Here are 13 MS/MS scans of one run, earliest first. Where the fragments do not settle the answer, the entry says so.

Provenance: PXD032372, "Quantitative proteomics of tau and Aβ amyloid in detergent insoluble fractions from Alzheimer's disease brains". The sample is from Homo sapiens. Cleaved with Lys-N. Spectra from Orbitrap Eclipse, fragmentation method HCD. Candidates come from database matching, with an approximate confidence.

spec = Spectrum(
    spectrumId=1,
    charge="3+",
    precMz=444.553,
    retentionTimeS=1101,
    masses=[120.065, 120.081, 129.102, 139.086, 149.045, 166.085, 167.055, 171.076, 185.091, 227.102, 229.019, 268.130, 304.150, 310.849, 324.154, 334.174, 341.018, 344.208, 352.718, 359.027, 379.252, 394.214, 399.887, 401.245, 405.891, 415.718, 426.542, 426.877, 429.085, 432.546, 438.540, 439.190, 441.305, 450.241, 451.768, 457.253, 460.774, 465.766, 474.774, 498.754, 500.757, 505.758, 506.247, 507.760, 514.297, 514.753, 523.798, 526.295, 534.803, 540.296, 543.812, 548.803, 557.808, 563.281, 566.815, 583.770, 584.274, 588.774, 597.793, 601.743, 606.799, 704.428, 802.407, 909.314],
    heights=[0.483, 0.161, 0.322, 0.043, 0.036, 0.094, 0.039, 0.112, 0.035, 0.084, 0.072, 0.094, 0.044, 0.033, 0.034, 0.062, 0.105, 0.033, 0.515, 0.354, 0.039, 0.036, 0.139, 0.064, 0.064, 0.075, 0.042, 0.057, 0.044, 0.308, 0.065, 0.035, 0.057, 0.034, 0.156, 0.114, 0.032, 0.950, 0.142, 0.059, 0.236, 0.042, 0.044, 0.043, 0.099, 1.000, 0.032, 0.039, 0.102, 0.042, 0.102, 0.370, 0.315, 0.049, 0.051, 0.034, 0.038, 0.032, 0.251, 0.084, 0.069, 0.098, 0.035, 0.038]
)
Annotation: {"y1": 120.065, "y3": 304.150, "b3": 441.305, "b6": 802.407, "b8^2+": 514.753, "b9^2+": 563.281, "b10^2+": 606.799, "b6-H3PO4": 704.428, "b6-H3PO4^2+": 352.718, "b7-H3PO4^2+": 401.245, "b8-H3PO4^2+": 465.766, "b8-NH3^2+": 506.247, "b9-H3PO4^2+": 514.297, "b10-H3PO4^2+": 557.808, "b10-H2O^2+": 597.793, "int PS": 185.091, "int PE": 227.102, "int PEP": 324.154}
Shortlist:
  KRRPPS[+79.9663]PEPST, fairly high, 95%
Bond coverage: 5 of 10; Source protein: Spectrin beta chain, non-erythrocytic 1 (SPTBN1, Q01082); Protein's organism: Homo sapiens; Measured neutral mass: 1330.637 Da

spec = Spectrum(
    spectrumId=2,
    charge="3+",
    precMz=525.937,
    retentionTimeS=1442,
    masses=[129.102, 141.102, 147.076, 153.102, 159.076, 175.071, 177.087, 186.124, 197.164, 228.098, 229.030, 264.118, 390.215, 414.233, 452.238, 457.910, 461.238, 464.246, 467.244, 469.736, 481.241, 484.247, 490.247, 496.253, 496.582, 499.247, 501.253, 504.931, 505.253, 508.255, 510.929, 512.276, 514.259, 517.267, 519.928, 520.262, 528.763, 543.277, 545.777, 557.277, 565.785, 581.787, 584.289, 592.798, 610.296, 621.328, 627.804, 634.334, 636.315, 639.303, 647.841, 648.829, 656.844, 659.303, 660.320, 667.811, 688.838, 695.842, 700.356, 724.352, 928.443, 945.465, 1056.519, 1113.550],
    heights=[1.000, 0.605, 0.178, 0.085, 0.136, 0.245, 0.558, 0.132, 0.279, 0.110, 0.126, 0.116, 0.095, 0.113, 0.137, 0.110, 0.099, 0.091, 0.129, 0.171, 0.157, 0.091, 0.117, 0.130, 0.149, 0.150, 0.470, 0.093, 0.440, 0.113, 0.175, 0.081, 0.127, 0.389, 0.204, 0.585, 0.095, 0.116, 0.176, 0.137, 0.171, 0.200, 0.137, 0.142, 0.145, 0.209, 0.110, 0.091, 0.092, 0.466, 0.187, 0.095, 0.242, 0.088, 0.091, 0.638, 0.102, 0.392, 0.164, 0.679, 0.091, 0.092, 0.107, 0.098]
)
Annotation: {"y2": 177.087, "y3": 264.118, "y10^2+": 517.267, "y11^2+": 581.787, "y12^2+": 667.811, "y13^2+": 724.352, "b3": 414.233, "b4": 543.277, "b7^2+": 464.246, "b8": 1056.519, "b8^2+": 528.763, "b9": 1113.550, "b9^2+": 557.277, "b10^2+": 621.328, "b11^2+": 656.844, "b12^2+": 700.356, "y2-H2O": 159.076, "y10-H2O^2+": 508.255, "y12-NH3^2+": 659.303, "b11-H2O^2+": 647.841, "precursor-H2O^3+": 519.928, "precursor-NH3^3+": 520.262, "int ELRD": 514.259}
Shortlist:
  KLD[+57.0215]ELRDEGKASSA, low, 45%
  [+57.0215]-KLDELRDEGKASSA, very low, 10%
  K[+57.0215]LDELRDEGKASSA, very low, 10%
Localization is not certain.
Measured neutral mass: 1574.789 Da

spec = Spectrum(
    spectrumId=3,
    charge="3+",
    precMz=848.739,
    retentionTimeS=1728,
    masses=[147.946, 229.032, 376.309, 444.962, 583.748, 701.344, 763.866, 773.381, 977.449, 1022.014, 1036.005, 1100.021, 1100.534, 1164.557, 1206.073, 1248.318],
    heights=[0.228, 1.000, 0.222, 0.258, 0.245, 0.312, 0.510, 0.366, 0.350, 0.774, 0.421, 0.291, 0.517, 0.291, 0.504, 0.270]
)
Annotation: {"b9": 1100.534, "b12^2+": 701.344, "b14^2+": 773.381, "b20^2+": 1036.005, "b22^2+": 1164.557, "b19-H2O^2+": 977.449, "b23-H2O^2+": 1206.073}
Shortlist:
  KRAN[+0.9840]RTEENVSDGSPNAGSVEQTP, very low, 30%
  KRANRTEEN[+0.9840]VSDGSPNAGSVEQTP, very low, 25%
Localization is not certain.
Measured neutral mass: 2543.195 Da

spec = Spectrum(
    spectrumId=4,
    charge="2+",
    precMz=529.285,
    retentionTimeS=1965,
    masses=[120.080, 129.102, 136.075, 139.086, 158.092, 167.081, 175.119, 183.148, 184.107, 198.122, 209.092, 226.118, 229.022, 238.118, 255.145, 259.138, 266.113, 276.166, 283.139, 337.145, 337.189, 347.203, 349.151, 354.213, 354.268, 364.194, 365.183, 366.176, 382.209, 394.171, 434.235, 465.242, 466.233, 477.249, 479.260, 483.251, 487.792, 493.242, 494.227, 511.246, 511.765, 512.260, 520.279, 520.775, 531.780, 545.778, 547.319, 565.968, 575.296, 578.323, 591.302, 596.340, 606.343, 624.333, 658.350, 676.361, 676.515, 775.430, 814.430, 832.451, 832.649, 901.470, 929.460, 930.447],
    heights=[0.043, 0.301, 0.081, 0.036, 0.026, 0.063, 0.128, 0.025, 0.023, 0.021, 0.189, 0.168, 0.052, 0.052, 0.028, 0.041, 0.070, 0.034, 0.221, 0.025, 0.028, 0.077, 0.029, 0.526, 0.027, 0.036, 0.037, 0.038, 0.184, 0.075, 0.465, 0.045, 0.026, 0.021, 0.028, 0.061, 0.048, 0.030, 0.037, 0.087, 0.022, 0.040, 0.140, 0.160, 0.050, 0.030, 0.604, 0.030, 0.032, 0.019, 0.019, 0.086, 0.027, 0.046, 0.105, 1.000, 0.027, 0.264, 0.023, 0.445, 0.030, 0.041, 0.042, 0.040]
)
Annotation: {"y1": 175.119, "y2": 276.166, "y3": 347.203, "y4": 434.235, "y5": 547.319, "y6": 676.361, "y7": 775.430, "y8": 832.451, "y9": 929.460, "y9^2+": 465.242, "b2": 226.118, "b3": 283.139, "b4": 382.209, "b5": 511.246, "b6": 624.333, "y1-NH3": 158.092, "y2-NH3": 259.138, "y6-H2O": 658.350, "b2-NH3": 209.092, "b3-NH3": 266.113, "b4-H2O": 364.194, "b4-NH3": 365.183, "b5-H2O": 493.242, "b5-NH3": 494.227, "a2": 198.122, "a3": 255.145, "a4": 354.213, "a5": 483.251, "a6": 596.340, "precursor-H2O^2+": 520.279, "precursor-NH3^2+": 520.775}
Shortlist:
  KN[-17.0265]GVELSATR, low, 55%
Measured neutral mass: 1056.555 Da

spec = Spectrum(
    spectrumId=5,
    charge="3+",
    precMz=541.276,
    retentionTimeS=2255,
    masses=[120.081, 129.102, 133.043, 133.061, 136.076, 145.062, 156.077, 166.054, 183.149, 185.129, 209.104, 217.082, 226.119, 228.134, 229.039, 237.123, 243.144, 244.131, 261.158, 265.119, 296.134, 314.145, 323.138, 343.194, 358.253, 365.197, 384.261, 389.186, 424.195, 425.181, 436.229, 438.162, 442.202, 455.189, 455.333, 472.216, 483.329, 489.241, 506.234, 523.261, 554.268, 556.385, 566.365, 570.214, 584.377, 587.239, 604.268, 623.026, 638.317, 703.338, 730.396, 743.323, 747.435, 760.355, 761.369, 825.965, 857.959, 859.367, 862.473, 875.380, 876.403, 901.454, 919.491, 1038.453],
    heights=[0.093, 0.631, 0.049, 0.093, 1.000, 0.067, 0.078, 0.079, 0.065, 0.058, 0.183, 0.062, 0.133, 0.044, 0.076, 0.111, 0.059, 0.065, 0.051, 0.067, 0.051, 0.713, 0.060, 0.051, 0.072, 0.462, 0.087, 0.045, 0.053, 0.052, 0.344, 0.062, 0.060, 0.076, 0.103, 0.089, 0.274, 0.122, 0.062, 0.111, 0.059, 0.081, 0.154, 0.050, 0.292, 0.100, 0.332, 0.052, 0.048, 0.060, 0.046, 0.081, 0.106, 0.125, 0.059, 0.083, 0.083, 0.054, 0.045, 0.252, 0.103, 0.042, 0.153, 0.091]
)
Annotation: {"y1": 133.061, "y2": 261.158, "y4": 489.241, "y5": 604.268, "y6": 703.338, "y7": 760.355, "y8": 875.380, "y9": 1038.453, "b4": 384.261, "b5": 483.329, "b6": 584.377, "b7": 747.435, "b8": 862.473, "b9": 919.491, "y2-H2O": 243.144, "y2-NH3": 244.131, "y4-NH3": 472.216, "y5-NH3": 587.239, "y7-NH3": 743.323, "b6-H2O": 566.365, "a5": 455.333, "a6": 556.385, "int LA": 185.129, "int TY-CO": 237.123, "int TY": 265.119, "imm Y": 136.076}
Shortlist:
  KLAAVTYN[+0.9840]GVDNNKN, high, 99%
Bond coverage: 10 of 14; Source protein: Septin-7 (SEPTIN7, Q16181); Protein's organism: Homo sapiens; Measured neutral mass: 1620.806 Da

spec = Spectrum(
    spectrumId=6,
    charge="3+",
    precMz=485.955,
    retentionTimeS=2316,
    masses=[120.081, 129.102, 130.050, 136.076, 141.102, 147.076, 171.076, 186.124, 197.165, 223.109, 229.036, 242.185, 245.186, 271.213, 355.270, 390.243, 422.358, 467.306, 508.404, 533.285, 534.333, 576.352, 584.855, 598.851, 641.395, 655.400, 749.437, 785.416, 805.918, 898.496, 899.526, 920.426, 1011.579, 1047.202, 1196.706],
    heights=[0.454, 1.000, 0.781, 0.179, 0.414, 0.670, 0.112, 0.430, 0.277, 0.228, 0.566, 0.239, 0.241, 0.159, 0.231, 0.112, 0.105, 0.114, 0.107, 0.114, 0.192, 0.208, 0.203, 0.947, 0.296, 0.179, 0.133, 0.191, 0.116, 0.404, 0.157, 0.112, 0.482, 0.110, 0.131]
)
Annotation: {"y1": 147.076, "b2": 242.185, "b3": 355.270, "b8^2+": 534.333, "b9": 1196.706, "b9^2+": 598.851, "b10^2+": 655.400, "y1-NH3": 130.050}
Shortlist:
  KIIK[+57.0215]ERELELQ, very low, 25%
  KIIKE[+57.0215]RELELQ, very low, 25%
  KIIKERE[+57.0215]LELQ, very low, 25%
Localization is not certain.
Measured neutral mass: 1454.843 Da

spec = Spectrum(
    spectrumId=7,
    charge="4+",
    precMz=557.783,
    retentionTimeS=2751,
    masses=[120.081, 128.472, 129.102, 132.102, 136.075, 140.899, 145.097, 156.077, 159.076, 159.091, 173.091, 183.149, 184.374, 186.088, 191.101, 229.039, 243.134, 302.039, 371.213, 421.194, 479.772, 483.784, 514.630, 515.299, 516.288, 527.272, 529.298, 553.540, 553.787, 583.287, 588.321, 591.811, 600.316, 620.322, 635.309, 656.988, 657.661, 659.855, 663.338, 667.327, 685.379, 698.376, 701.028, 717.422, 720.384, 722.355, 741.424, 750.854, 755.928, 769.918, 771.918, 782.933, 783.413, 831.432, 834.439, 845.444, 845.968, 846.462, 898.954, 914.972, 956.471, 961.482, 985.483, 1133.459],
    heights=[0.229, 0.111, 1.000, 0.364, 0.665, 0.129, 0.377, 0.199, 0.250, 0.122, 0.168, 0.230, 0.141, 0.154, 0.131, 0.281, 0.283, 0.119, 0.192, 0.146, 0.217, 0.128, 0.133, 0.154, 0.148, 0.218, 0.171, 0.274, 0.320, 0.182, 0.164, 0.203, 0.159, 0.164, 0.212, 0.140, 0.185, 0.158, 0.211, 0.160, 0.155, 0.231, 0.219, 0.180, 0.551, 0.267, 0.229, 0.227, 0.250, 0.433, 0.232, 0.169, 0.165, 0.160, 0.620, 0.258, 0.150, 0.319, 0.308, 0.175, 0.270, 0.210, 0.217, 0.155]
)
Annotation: {"y1": 132.102, "b6": 741.424, "b6^2+": 371.213, "b12^2+": 720.384, "b13^2+": 769.918, "b14^2+": 834.439, "b15^2+": 898.954, "b16^2+": 956.471, "b17^3+": 656.988, "y2-NH3": 243.134}
Shortlist:
  KRIVEN[+0.9840]GQERVEVEEDGQL, fairly high, 85%
Bond coverage: 8 of 18; Measured neutral mass: 2227.103 Da

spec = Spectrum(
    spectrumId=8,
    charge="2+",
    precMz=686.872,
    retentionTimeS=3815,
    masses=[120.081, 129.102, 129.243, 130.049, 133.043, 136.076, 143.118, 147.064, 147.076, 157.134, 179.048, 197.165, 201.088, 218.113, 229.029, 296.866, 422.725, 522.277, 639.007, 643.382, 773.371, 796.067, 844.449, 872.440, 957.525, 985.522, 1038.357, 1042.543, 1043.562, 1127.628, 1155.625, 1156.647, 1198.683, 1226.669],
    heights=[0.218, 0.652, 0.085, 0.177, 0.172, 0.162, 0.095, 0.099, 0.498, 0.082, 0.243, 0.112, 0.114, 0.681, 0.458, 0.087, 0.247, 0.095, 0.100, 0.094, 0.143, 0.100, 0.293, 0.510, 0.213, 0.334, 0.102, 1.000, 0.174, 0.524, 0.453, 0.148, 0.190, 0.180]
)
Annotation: {"y1": 147.076, "y2": 218.113, "b8": 773.371, "b9": 872.440, "b10": 985.522, "b11": 1042.543, "b12": 1155.625, "b13": 1226.669, "y1-NH3": 130.049, "y2-NH3": 201.088, "a9": 844.449, "a10": 957.525, "a12": 1127.628, "imm C(cam)": 133.043}
Shortlist:
  AGSRLAC[+57.0215]GVIGIAQ, fairly high, 90%
Bond coverage: 6 of 13; Source protein: Superoxide dismutase [Cu-Zn] (SOD1, P00441); Protein's organism: Homo sapiens; Measured neutral mass: 1371.729 Da

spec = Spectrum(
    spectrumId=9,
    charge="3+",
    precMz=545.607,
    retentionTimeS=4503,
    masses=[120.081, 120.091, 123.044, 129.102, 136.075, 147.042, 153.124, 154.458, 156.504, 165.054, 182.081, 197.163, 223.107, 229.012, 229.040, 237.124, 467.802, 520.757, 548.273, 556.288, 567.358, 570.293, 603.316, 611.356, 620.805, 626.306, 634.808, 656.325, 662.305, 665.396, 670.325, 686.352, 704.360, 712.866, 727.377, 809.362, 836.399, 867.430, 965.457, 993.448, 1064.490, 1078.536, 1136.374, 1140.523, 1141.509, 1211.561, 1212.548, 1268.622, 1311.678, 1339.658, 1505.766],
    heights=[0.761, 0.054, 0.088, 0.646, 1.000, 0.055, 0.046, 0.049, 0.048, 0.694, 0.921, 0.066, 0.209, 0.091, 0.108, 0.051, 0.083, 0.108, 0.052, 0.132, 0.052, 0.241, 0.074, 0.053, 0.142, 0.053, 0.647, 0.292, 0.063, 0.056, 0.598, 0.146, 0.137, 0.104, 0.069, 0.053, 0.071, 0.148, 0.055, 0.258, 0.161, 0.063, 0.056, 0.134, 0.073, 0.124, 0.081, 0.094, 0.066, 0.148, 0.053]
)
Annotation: {"y1": 182.081, "b8^2+": 520.757, "b9^2+": 570.293, "b10": 1268.622, "b10^2+": 634.808, "b11": 1339.658, "b11^2+": 670.325, "b10-NH3^2+": 626.306, "imm F": 120.081, "imm Y": 136.075}
Shortlist:
  KFAC[+57.0215]FERTVEALY at M+1, fairly high, 90%
Bond coverage: 5 of 12; Source protein: Solute carrier family 25 member 3 (SLC25A3, Q00325); Protein's organism: Homo sapiens; Measured neutral mass: 1633.799 Da (M+1 peak)

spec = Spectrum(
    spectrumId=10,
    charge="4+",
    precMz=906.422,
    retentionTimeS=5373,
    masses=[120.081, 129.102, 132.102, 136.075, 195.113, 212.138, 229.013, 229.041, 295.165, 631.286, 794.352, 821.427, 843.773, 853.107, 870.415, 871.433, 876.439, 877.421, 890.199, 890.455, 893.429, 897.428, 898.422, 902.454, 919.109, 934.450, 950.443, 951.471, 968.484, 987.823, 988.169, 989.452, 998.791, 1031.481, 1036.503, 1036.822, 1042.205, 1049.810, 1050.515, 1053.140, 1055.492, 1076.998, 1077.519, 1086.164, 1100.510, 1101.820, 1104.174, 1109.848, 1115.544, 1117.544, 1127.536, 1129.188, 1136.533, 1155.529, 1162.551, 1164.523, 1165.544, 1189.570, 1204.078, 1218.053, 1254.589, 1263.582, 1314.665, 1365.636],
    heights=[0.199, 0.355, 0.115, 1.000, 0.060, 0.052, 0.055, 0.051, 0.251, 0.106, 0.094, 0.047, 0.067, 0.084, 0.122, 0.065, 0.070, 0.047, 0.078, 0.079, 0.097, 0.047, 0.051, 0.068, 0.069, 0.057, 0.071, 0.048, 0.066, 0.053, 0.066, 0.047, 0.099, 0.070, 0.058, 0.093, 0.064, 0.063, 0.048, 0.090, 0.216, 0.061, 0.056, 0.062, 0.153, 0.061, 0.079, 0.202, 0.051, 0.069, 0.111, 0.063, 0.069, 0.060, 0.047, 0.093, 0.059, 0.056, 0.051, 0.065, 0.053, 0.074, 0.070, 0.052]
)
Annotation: {"y1": 132.102, "y2": 295.165, "y18^2+": 1076.998, "y19^2+": 1127.536, "y22^2+": 1263.582, "y24^2+": 1365.636, "y31^3+": 1165.544, "b6": 631.286, "b7": 794.352, "b8": 893.429, "b9": 950.443, "b28^3+": 1036.822, "b31^3+": 1164.523, "y22-H2O^2+": 1254.589, "imm F": 120.081, "imm Y": 136.075}
Shortlist:
  KMAGNEYVGFSNATFQSERESGDRN[+0.9840]FAIGYYL, low, 50%
  KMAGNEYVGFSN[+0.9840]ATFQSERESGDRNFAIGYYL, very low, 15%
  KMAGNEYVGFSNATFQ[+0.9840]SERESGDRNFAIGYYL, very low, 10%
  KMAGNEYVGFSNATFQSERESGDRNFAIGYYL at M+1, very low, 5%
Source protein: Glutaminase kidney isoform, mitochondrial (GLS, O94925); Protein's organism: Homo sapiens; Measured neutral mass: 3621.659 Da

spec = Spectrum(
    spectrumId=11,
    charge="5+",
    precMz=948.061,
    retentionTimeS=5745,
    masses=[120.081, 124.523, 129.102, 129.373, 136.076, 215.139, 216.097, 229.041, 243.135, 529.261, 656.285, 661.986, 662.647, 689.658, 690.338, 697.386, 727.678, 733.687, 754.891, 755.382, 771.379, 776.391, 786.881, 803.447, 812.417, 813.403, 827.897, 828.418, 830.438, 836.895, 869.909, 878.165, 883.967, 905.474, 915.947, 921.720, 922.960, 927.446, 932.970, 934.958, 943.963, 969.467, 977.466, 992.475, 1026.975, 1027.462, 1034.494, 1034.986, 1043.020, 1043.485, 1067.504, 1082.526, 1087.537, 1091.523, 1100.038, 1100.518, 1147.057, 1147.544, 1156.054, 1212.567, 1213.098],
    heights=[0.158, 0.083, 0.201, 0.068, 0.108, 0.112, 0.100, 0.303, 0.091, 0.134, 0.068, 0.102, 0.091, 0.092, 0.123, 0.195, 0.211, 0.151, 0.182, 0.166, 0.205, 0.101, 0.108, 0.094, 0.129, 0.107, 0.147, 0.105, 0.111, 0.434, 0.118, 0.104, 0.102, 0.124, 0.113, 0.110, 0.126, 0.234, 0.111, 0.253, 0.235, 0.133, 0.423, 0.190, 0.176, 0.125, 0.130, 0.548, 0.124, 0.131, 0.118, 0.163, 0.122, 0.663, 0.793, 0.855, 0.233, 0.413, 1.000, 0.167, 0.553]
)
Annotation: {"y5^3+": 215.139, "y11^2+": 697.386, "y12^2+": 754.891, "y13^2+": 812.417, "y14^2+": 869.909, "y16^2+": 977.466, "y17^2+": 1034.986, "y18^2+": 1091.523, "y19^2+": 1156.054, "y20^2+": 1212.567, "b14^2+": 836.895, "b16^2+": 934.958, "b17^2+": 992.475, "b17^3+": 661.986, "b19^2+": 1100.038, "b19^3+": 733.687, "b20^3+": 771.379, "b21^2+": 1213.098, "y18-H2O^2+": 1082.526, "y19-H2O^2+": 1147.057, "b14-H2O^2+": 827.897, "b18-NH3^2+": 1034.494, "b20-H2O^2+": 1147.544, "int TN": 216.097, "int IE": 243.135, "imm F": 120.081}
Shortlist:
  KEEPPHREVPENETPVDTNLIELDTNDDDIVFEDFARQRL at M+1, fairly high, 85%
  KEEPPHREVPENETPVDTN[+0.9840]LIELDTNDDDIVFEDFARQRL, very low, 5%
A deamidated peptide is hard to tell from a heavier isotope of the unmodified one.
Bond coverage: 14 of 39; Source protein: Beta-arrestin-1 (ARRB1, P49407); Protein's organism: Homo sapiens; Measured neutral mass: 4735.269 Da (M+1 peak)

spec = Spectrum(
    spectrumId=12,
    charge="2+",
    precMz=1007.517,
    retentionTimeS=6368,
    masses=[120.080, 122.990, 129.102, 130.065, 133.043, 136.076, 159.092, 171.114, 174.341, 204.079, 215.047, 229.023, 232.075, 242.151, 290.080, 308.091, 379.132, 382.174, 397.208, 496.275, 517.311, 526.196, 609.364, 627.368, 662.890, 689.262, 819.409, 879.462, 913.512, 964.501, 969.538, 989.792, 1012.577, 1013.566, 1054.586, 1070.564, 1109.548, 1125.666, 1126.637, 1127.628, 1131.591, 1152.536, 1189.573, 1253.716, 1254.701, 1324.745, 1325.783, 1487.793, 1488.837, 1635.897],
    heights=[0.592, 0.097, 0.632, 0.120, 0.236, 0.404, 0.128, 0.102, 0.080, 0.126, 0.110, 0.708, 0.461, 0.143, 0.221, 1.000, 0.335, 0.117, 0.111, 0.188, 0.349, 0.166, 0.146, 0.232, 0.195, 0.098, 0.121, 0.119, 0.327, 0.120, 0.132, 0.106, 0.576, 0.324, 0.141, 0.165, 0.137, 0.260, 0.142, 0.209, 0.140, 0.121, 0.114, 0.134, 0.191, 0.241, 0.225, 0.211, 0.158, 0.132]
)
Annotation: {"y2": 308.091, "y3": 379.132, "y4": 526.196, "y5": 689.262, "b5": 517.311, "b9": 913.512, "b10": 1012.577, "b11": 1125.666, "b12": 1253.716, "b12^2+": 627.368, "b13": 1324.745, "b13^2+": 662.890, "y2-H2O": 290.080, "int LG": 171.114, "int AC[+57.0215]-CO": 204.079, "int AC[+57.0215]": 232.075, "int IQ": 242.151, "int AYF": 382.174, "int PEGL": 397.208, "int PEGLV": 496.275, "int PEGLVI": 609.364, "imm F": 120.080, "imm C(cam)": 133.043, "imm Y": 136.076}
Shortlist:
  KALGFPEGLVIQAYFAC[+57.0215]E at M+1, high, 99%
Bond coverage: 9 of 17; Source protein: UV excision repair protein RAD23 homolog B (RAD23B, P54727); Protein's organism: Homo sapiens; Measured neutral mass: 2013.019 Da (M+1 peak)

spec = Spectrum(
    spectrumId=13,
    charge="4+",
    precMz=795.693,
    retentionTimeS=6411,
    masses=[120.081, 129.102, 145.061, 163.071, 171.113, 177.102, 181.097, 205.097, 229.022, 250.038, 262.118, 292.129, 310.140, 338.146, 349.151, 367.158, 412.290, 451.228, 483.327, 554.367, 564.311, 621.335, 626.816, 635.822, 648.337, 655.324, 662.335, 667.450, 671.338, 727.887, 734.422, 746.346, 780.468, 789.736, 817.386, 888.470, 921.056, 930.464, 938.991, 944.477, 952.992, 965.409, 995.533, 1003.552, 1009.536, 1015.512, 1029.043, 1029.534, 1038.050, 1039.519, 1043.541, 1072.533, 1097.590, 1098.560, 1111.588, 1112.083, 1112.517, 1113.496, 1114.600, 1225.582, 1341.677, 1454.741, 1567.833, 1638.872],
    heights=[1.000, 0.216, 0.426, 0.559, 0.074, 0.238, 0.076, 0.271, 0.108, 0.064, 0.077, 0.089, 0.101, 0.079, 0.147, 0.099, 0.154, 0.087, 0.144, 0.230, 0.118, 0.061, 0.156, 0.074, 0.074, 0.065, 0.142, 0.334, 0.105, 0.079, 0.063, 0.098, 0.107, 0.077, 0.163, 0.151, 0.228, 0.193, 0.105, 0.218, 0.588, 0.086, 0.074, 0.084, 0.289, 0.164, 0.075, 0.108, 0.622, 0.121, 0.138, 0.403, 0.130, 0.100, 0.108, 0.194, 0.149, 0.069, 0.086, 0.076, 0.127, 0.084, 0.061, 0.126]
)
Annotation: {"y14^2+": 780.468, "y17^2+": 921.056, "b8": 965.409, "b10": 1225.582, "imm F": 120.081}
Shortlist:
  KGSQEC[+57.0215]FQFILPALPHAIDLLRDAIVKV at M+1, low, 60%
Measured neutral mass: 3178.743 Da (M+1 peak)